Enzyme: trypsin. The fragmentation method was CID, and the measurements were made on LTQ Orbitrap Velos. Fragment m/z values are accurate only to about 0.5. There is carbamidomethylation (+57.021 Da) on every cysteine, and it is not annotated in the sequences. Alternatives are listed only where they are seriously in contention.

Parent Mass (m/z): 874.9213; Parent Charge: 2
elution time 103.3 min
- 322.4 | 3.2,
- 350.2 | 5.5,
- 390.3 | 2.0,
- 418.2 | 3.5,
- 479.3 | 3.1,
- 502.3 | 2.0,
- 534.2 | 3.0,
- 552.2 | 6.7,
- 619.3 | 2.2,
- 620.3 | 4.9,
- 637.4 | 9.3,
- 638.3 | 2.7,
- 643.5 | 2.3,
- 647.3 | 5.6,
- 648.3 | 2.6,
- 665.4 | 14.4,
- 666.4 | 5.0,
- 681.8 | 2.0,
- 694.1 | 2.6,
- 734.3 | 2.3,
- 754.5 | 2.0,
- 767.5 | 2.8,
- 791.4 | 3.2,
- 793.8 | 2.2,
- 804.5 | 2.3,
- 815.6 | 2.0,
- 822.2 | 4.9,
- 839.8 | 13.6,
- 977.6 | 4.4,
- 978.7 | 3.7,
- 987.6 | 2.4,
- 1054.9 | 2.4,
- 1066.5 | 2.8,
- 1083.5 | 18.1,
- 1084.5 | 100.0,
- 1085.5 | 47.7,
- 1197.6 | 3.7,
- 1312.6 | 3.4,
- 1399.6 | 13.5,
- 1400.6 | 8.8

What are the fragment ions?
643.5 (y5) | 987.6 (y8 +TDQ) | 1084.5 (y9 +P) | 1197.6 (y10 +I) | 1312.6 (y11 +D) | 1399.6 (y12 +S) | 350.2 (b2 +YW) | 552.2 (b4 +SD) | 665.4 (b5 +I) | 754.5 (y6-17) | 1066.5 (y9-18) | 534.2 (b4-18) | 647.3 (b5-18) | 637.4 (a5) | 734.3 (a6) | 648.3 (b5-18 iso1) | 666.4 (b5 iso1) | 1085.5 (y9 iso1) | 1400.6 (y12 iso1)

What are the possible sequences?
YWSDIPTDQYESLK(+4.03)
ID confidence: very high, 99%

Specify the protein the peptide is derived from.
Importin-13 (IPO13, O94829), residues 89 to 102.

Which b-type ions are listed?
b2, b4 and b5.

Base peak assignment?
At m/z 1084.5 the ion is y9, which denotes the last 9 residues (PTDQYESLK), charge 1+.